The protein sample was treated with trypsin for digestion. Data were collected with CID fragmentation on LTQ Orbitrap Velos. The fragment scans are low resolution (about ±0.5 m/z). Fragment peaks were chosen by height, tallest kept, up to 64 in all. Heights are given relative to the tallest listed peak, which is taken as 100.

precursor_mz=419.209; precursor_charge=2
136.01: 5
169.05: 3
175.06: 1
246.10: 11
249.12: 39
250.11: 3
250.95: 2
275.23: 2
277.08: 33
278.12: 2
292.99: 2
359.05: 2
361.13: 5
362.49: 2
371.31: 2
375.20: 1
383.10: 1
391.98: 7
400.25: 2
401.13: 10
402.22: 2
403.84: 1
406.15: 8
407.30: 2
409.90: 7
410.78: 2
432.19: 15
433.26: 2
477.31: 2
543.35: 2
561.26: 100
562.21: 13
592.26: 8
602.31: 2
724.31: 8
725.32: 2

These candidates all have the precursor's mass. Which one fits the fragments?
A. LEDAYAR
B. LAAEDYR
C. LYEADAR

The peptide is LYEADAR (C). Matched b and y ion counts: 5 for A, 3 for B and 11 for C.

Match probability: 99%
What each peak is:
mz,ion
136.01,imm(Y)
175.06,y1
246.10,y2
249.12,a2
277.08,b2
361.13,y3
406.15,b3
407.30,b3 M+1
432.19,y4
433.26,y4 M+1
477.31,b4
561.26,y5
562.21,y5 M+1
592.26,b5
724.31,y6
725.32,y6 M+1